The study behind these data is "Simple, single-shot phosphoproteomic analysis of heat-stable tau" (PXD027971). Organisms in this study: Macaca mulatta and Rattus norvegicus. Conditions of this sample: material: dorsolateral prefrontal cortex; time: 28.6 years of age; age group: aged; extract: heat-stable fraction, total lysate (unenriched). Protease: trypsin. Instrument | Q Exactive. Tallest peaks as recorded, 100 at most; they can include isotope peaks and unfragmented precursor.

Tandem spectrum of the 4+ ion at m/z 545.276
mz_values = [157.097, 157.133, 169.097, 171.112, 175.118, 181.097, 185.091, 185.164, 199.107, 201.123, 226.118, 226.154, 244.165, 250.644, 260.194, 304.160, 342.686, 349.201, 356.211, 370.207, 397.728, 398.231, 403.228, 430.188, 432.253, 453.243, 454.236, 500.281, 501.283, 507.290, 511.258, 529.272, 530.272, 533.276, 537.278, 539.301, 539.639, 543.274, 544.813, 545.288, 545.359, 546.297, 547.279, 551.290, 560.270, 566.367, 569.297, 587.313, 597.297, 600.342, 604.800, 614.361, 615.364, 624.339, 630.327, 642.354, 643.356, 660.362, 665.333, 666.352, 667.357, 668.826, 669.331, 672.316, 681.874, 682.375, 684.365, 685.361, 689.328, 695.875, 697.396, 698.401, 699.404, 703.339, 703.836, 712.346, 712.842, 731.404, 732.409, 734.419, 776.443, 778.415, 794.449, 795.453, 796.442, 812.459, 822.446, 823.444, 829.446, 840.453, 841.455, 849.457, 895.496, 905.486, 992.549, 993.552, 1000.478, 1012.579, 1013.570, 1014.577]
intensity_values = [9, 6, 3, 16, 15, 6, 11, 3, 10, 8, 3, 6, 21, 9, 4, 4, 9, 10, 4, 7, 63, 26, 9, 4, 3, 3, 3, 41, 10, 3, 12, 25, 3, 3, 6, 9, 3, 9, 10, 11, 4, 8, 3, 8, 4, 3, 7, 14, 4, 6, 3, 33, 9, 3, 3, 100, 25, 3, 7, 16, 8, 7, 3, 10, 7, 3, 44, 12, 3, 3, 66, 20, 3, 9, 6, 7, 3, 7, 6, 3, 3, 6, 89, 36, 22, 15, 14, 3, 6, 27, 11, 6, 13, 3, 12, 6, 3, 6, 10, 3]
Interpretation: KDDALELQSHAQSAPSPVER [confident, 99%]
Elemental formula: C91H148N28O34 | Theoretical neutral mass: 2177.0713 Da | Intensity explained: 21% | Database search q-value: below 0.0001 | Precursor neutral mass: 2177.075 Da | Order not shown by the fragments: K1-A4, L7-A11
Fragment annotation: {"175.118": "y1", "304.160": "y2", "403.228": "y3", "500.281": "y4", "250.644": "y4++", "587.313": "y5", "684.365": "y6", "342.686": "y6++", "430.188": "b4", "543.274": "b5", "672.316": "b6", "604.800": "b11++", "668.826": "b12++", "712.346": "b13++", "560.270": "b16+++", "569.297": "y5-H2O", "666.352": "y6-H2O", "226.118": "b2-H2O", "703.339": "b13-H2O++", "501.283": "y4 13C", "667.357": "y6-H2O 13C", "669.331": "b12++ 13C", "703.836": "b13-H2O++ 13C", "712.842": "b13++ 13C"}
Likely co-fragmented peptide: KTDDVEATSSQPALALDERK (4+, m/z 544.28): y3 432.253, y4 547.279, y5 660.362, y6 731.404, y9 1012.579